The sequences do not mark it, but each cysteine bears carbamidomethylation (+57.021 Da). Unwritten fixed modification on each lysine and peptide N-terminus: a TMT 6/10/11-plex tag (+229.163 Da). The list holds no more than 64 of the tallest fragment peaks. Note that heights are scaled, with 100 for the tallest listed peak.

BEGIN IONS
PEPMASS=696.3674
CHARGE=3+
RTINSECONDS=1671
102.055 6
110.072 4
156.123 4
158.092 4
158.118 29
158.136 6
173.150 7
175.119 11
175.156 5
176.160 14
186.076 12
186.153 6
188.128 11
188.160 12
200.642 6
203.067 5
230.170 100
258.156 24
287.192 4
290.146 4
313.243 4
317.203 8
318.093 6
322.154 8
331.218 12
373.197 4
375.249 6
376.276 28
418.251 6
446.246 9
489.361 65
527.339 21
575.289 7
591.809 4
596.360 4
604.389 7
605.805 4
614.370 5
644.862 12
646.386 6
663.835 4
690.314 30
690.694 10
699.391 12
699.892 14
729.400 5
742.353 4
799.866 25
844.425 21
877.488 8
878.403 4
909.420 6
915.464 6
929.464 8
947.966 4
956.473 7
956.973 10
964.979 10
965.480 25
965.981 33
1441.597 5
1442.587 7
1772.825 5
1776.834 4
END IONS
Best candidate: SEEDM[Dioxidation]KGSEDLK
ID confidence: 0.90
Next best: -
Modified residues: dioxidation on M5
Theoretical neutral mass: 2086.0709 Da
Mass error: +4.6 ppm
Explained intensity: 45%
Cleavages seen: 8 of 11
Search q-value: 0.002
Protein match: Myoglobin (Mb, P04247)
Neutral mass: 2086.080 Da
Annotated peaks:
230.170	whole tag
489.361	y2
690.314	b4
376.276	y1
799.866	b10^2+
699.892	y8^2+ M+1
699.391	y8^2+
690.694	precursor-17^3+
446.246	b2
317.203	b1
877.488	y6
575.289	b3
604.389	y3
102.055	immonium E
418.251	a2
742.353	b9^2+
605.805	b6^2+

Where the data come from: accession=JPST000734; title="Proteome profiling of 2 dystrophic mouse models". The biological source of the sample is Mus musculus. Protein digestion was performed with trypsin. The spectra come from Q Exactive, and fragmentation was by HCD.